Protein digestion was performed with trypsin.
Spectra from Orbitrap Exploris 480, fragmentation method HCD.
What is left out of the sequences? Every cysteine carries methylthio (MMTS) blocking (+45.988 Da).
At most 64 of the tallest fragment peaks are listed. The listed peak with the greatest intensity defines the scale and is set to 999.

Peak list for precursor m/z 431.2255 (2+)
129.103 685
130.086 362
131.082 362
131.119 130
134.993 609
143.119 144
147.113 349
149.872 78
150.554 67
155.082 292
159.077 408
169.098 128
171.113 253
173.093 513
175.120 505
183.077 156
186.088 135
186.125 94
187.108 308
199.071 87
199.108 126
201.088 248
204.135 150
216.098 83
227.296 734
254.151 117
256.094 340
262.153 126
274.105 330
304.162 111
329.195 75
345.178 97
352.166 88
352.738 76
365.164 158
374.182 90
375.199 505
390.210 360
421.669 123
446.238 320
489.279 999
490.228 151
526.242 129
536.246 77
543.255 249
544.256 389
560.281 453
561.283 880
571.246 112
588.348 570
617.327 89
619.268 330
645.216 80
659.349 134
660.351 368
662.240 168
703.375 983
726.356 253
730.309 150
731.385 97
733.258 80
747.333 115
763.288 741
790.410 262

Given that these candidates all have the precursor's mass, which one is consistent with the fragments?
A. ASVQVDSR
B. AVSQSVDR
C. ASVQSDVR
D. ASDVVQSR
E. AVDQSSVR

D.

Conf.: 99%
Explained peaks:
y4 489.279
y6 703.375
y5 588.348
y1 175.120
b2 159.077
a2 131.082
y3 390.210
b3-H2O 256.094
b3 274.105
y7 790.410
y2 262.153